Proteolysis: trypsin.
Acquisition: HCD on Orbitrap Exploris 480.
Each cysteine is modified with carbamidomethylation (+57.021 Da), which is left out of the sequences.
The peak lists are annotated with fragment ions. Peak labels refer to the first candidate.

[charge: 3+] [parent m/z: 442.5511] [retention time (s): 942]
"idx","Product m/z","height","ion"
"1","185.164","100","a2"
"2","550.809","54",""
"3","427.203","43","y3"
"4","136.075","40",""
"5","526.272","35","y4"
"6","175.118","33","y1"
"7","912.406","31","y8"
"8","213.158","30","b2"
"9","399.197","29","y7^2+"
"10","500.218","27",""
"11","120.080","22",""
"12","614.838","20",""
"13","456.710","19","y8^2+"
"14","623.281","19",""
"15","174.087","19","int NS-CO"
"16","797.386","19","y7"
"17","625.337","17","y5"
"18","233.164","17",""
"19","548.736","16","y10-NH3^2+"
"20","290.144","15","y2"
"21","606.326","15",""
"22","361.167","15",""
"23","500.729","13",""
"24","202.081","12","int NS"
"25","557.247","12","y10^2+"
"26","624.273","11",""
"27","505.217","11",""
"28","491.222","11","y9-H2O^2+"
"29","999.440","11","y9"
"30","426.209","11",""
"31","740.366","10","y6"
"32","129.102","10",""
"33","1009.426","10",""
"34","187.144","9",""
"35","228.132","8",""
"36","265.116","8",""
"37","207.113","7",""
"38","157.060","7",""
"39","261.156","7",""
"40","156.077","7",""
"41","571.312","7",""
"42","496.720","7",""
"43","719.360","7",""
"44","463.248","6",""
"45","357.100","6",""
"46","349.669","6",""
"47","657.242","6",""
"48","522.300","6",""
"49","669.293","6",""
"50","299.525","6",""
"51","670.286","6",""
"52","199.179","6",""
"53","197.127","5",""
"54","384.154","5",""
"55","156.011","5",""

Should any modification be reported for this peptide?
Yes, namely deamidation on N5.

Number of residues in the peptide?
12 residues.

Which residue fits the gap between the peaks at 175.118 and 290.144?
Gap of 115.026 observed, consistent with residue mass 115.027 for aspartate (D).

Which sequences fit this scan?
1) LVNSN(+0.98)GDVVHDR [99%]

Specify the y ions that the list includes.
y1, y2, y3, y4, y5, y6, y7, y8, y9 and y10.

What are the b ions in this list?
b2.

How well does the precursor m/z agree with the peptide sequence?
A theoretical m/z of 442.5530 puts the error at -4.3 ppm.